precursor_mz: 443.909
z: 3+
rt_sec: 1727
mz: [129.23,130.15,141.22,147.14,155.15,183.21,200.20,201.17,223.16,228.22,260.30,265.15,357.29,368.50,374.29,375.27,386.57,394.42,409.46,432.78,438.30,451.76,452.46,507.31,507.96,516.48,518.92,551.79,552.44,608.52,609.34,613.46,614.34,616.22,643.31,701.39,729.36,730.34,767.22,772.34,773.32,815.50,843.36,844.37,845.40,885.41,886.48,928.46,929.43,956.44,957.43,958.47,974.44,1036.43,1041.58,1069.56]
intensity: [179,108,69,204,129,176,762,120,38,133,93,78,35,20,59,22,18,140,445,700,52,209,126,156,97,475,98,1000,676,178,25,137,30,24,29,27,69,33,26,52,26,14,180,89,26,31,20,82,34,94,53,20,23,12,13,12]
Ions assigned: {"147.14": "y1 +K", "260.30": "y2 +L", "374.29": "y3 +N", "394.42": "y7²⁺", "451.76": "y8²⁺ +D", "516.48": "y9²⁺ +E", "551.79": "y10²⁺ +A", "368.50": "y10³⁺", "608.52": "y11²⁺ +L", "228.22": "b2 +NL", "843.36": "b8", "956.44": "b9 +I", "129.23": "y1-H2O", "357.29": "y3-NH3", "613.46": "y6-H2O", "507.31": "y9-H2O²⁺", "200.20": "a2", "375.27": "y3+i", "614.34": "y6-H2O+i", "844.37": "b8+i", "957.43": "b9+i"}
Putative peptide: NLAEDRSGINLK
Probability correct: 0.99
Not ruled out: none found
Mods: none
Formula: C55H96N18O20
Matched intensity: 55%
Bonds covered: 9 of 11
Protein match: Gephyrin (Gphn, Q8BUV3)
Position in protein: 29-40
Species: Mus musculus

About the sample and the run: Sample species: Mus musculus. Recorded for this sample: strain: Swiss; material: brain synaptic membrane fraction; time: postnatal day 15. Protein digestion was performed with trypsin. Acquired on Orbitrap Fusion with HCD. Fragments were measured at unit resolution, so match them within 0.5 m/z.